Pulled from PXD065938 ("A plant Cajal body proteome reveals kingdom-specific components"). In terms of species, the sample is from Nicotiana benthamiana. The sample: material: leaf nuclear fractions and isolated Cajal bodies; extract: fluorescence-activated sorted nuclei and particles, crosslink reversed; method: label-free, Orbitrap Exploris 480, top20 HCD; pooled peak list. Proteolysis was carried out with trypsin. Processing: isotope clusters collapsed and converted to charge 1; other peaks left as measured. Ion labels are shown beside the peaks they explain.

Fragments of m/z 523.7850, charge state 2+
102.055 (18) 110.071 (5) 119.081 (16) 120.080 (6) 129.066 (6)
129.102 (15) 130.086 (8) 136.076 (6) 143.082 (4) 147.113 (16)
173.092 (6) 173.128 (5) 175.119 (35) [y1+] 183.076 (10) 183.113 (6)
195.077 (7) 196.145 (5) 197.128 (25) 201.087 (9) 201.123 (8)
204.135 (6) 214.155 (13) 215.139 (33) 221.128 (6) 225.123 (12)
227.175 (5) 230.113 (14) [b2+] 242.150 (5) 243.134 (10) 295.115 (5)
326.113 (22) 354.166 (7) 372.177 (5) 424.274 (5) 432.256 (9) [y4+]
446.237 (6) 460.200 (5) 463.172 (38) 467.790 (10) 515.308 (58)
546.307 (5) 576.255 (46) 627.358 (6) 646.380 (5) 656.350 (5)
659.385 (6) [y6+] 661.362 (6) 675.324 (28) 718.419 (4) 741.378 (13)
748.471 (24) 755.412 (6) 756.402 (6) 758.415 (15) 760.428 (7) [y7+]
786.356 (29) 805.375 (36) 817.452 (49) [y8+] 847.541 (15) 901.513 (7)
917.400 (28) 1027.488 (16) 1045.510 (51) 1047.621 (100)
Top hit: TQGTNILSGR
Confidence in the match: good
Competing matches: none in contention
Chemical formula: C42H75N15O16
Calculated mass: 1045.5516 Da
Measured neutral mass: 1045.555 Da